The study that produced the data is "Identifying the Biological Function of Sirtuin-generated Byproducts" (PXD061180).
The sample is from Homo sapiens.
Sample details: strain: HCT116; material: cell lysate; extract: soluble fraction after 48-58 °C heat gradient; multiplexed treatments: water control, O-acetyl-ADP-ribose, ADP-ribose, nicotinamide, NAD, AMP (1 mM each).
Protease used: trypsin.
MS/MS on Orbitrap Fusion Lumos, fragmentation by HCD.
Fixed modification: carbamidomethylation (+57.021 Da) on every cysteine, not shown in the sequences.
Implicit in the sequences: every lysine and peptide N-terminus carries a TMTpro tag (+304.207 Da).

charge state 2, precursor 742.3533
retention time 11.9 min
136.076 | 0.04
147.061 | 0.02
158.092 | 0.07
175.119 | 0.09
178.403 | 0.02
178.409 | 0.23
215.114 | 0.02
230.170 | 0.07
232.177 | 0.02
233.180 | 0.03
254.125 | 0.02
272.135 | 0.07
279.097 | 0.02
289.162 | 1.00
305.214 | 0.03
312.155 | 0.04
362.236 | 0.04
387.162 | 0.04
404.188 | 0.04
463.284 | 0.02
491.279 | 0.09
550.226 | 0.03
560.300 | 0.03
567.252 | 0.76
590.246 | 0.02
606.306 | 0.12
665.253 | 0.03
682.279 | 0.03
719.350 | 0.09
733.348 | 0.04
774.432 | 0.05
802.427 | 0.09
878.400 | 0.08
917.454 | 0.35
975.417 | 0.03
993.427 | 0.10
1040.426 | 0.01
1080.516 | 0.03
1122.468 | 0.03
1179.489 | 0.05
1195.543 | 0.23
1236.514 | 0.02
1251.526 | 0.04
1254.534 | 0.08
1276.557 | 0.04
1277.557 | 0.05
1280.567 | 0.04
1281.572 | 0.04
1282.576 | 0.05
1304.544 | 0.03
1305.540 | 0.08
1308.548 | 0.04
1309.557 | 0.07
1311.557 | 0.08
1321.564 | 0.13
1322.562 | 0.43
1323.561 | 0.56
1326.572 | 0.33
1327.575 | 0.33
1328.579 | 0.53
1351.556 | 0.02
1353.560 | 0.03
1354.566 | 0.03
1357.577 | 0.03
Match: GES(fo)PVDYDGGR - probable
Modifications: formylation on S3
Chemical formula: C56[13C]7H95N15[15N]2O24
Precursor error: +0.6 ppm
Bonds covered: 8 of 10
Taxon: Homo sapiens
Residues the ladder does not order: P4-V5
Fragment ions:
136.076 | 0.04 [Y immonium]
147.061 | 0.02 [n/a]
158.092 | 0.07 [y1-NH3]
175.119 | 0.09 [y1]
178.403 | 0.02 [n/a]
178.409 | 0.23 [n/a]
215.114 | 0.02 [y2-NH3]
230.170 | 0.07 [n/a]
232.177 | 0.02 [n/a]
233.180 | 0.03 [n/a]
254.125 | 0.02 [n/a]
272.135 | 0.07 [y3-NH3]
279.097 | 0.02 [internal-DY]
289.162 | 1.00 [y3]
305.214 | 0.03 [whole tag]
312.155 | 0.04 [internal-S(fo)PV]
362.236 | 0.04 [b1]
387.162 | 0.04 [y4-NH3]
404.188 | 0.04 [y4]
463.284 | 0.02 [a2]
491.279 | 0.09 [b2]
550.226 | 0.03 [y5-NH3]
560.300 | 0.03 [n/a]
567.252 | 0.76 [y5]
590.246 | 0.02 [internal-PVDYD]
606.306 | 0.12 [b3]
665.253 | 0.03 [y6-NH3]
682.279 | 0.03 [y6]
719.350 | 0.09 [n/a]
733.348 | 0.04 [precursor-H2O++]
774.432 | 0.05 [a5]
802.427 | 0.09 [b5]
878.400 | 0.08 [y8]
917.454 | 0.35 [b6]
975.417 | 0.03 [y9-H2O]
993.427 | 0.10 [y9]
1040.426 | 0.01 [n/a]
1080.516 | 0.03 [b7]
1122.468 | 0.03 [y10]
1179.489 | 0.05 [n/a]
1195.543 | 0.23 [b8]
1236.514 | 0.02 [n/a]
1251.526 | 0.04 [n/a]
1254.534 | 0.08 [n/a]
1276.557 | 0.04 [n/a]
1277.557 | 0.05 [n/a]
1280.567 | 0.04 [n/a]
1281.572 | 0.04 [n/a]
1282.576 | 0.05 [n/a]
1304.544 | 0.03 [n/a]
1305.540 | 0.08 [n/a]
1308.548 | 0.04 [n/a]
1309.557 | 0.07 [n/a]
1311.557 | 0.08 [n/a]
1321.564 | 0.13 [n/a]
1322.562 | 0.43 [n/a]
1323.561 | 0.56 [n/a]
1326.572 | 0.33 [n/a]
1327.575 | 0.33 [n/a]
1328.579 | 0.53 [n/a]
1351.556 | 0.02 [n/a]
1353.560 | 0.03 [n/a]
1354.566 | 0.03 [n/a]
1357.577 | 0.03 [n/a]